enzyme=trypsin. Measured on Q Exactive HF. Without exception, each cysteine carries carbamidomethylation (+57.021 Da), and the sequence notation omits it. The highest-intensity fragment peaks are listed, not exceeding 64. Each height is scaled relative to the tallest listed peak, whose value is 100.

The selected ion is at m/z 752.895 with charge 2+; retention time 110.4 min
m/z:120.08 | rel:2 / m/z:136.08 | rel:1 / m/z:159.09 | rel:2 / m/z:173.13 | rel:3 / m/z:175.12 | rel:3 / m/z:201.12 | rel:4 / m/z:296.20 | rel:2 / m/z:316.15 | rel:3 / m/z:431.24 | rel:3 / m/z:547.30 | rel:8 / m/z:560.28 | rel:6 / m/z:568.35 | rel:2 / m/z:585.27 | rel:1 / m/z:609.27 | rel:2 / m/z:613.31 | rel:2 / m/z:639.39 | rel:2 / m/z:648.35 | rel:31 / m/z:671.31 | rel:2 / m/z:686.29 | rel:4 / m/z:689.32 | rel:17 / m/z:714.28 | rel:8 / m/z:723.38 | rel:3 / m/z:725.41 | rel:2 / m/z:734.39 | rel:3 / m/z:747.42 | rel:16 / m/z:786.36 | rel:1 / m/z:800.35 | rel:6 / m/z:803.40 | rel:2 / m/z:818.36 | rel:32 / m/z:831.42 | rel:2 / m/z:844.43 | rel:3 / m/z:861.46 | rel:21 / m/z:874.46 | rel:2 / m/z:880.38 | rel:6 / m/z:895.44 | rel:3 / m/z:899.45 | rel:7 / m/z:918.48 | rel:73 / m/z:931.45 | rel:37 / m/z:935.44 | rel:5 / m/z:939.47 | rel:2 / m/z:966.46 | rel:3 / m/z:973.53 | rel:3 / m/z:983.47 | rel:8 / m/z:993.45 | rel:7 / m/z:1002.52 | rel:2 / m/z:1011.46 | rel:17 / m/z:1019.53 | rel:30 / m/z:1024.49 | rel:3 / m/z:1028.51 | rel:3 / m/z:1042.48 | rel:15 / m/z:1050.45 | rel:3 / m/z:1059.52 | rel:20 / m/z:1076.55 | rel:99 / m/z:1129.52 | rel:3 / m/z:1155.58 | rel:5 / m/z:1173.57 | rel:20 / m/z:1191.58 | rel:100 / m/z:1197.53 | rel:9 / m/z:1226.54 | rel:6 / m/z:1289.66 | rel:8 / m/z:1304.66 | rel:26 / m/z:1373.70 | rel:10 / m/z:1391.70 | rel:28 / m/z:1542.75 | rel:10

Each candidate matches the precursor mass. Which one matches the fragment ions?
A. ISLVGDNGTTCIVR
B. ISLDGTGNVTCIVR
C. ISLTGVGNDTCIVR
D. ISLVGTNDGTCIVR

Answer: B, ISLDGTGNVTCIVR. The b and y ions that match come to 7 for A, 13 for B, 7 for C and 7 for D.

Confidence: 99%
Assignments: 175.12 y1 +R | 547.30 y4 +CIV | 648.35 y5 +T | 747.42 y6 +V | 861.46 y7 +N | 431.24 y7++ | 918.48 y8 +G | 1019.53 y9 +T | 1076.55 y10 +G | 1191.58 y11 +D | 1304.66 y12 +L | 1391.70 y13 +S | 201.12 b2 +IS | 844.43 y7-NH3 | 1059.52 y10-NH3 | 1173.57 y11-H2O | 1373.70 y13-H2O | 296.20 b3-H2O | 173.13 a2 | 316.15 int(SLD)
Probably co-isolated: FDQADHPSLWQLEEEQQR/3 at m/z 752.68, with 560.28 y4 | 689.32 y5 | 714.28 b6 | 818.36 y6 | 931.45 y7 | 1011.46 b9 | 1197.53 b10